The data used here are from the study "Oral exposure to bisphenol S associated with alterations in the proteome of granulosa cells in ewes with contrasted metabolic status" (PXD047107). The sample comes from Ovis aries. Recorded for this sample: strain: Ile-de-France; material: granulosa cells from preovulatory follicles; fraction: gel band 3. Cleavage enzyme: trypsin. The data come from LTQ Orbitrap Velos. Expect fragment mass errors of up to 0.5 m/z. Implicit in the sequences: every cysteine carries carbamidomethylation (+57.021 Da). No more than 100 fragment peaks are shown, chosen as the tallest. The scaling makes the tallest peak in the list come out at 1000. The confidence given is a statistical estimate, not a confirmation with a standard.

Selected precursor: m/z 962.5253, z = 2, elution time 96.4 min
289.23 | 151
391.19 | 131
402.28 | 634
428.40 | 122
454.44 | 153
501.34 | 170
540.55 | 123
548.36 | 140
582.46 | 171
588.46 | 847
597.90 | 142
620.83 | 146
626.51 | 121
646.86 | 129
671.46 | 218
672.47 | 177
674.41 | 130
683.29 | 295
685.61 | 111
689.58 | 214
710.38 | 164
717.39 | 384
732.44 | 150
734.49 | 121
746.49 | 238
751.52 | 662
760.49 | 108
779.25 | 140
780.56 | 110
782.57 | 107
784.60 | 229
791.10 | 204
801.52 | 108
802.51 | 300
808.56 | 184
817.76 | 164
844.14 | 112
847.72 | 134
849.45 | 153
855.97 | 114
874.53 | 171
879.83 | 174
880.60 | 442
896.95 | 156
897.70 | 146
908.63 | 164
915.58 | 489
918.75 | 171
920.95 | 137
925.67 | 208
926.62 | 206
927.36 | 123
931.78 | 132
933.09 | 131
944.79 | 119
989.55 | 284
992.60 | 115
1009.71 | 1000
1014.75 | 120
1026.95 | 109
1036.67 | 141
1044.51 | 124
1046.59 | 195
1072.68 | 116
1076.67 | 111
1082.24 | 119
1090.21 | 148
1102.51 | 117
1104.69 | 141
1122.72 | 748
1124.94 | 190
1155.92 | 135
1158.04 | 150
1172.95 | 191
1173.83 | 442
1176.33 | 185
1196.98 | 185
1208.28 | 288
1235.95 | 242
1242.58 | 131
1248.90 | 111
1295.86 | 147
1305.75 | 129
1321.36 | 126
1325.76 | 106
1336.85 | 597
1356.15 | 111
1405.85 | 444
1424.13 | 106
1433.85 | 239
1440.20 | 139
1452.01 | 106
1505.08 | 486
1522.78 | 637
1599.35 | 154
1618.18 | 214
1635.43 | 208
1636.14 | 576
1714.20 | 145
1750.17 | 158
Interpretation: IVLFDTLLEEYSVLNR
Certainty: very strong
Mods: none
Theoretical neutral mass: 1923.0353 Da
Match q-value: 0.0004
Protein's organism: Ovis aries
Order not fixed by the main ion series: I1-F4, Y11-S12
Matched peaks: y2 289.23 | y3 402.28 | y4 501.34 | y6 751.52 | y7 880.60 | y8 1009.71 | y9 1122.72 | y10 1235.95 | y11 1336.85 | y12 1452.01 | b6 689.58 | b7 802.51 | b8 915.58 | b10 1173.83 | b13 1522.78 | b14 1636.14 | b15 1750.17 | y6-NH3 734.49 | y8-NH3 992.60 | y9-H2O 1104.69 | y12-H2O 1433.85 | b6-H2O 671.46 | b7-H2O 784.60 | b8-H2O 897.70 | b12-H2O 1405.85 | y5 or b5 588.46